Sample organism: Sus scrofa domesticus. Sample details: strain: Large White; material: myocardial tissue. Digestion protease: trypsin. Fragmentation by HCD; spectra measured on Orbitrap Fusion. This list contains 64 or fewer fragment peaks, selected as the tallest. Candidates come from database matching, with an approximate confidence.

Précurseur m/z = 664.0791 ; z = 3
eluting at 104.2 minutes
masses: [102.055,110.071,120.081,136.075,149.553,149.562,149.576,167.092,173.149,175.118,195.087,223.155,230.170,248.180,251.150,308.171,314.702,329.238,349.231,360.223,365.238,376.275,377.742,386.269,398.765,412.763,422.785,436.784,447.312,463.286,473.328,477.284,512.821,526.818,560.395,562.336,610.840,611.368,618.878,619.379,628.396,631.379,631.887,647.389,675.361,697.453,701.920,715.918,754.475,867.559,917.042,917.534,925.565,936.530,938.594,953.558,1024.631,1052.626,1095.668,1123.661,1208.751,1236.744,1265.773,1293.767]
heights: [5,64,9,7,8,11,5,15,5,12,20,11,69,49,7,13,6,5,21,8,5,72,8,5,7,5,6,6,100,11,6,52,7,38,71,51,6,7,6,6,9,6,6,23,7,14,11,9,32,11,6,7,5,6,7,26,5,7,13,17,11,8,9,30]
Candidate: [TMT6plex]-RIEPVEVALGHLAK[TMT6plex]
Probability correct: 99%
Mods: a TMT 6/10/11-plex tag on the N-terminus and a TMT 6/10/11-plex tag on K14; Monoisotopic mass: 1989.2141 Da; Precursor error: +0.7 ppm; Intensity explained: 81%; Backbone bonds with an ion: 12 of 13; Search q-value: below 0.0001; Order taken from the database: I2-E3
Fragment annotation: y2 = 447.312; y1 = 376.275; y3 = 560.395; cleaved tag = 230.170; Imm-H = 110.071; b6++ = 477.284; b8++ = 562.336; b7++ = 526.818; y5 = 754.475; b10 = 1293.767; b6 = 953.558; b10++ = 647.389; y4++ = 349.231; internal-GH = 195.087; b8 = 1123.661; internal-GH-CO = 167.092; y4 = 697.453; internal-LGH = 308.171; a8 = 1095.668; y6 = 867.559; a9 = 1208.751; internal-HL-CO = 223.155; b11++ = 715.918; b3 = 628.396; y10 = 1265.773; y5++ = 377.742; b9 = 1236.744; b7 = 1052.626; internal-HL = 251.150; b3-NH3 = 611.368; y7 = 938.594; b9++ M+1 = 619.379; b9++ = 618.878; b3++ = 314.702; b6-NH3 = 936.530; b5++ = 412.763; b1 = 386.269; a6 = 925.565; Imm-E = 102.055; a7 = 1024.631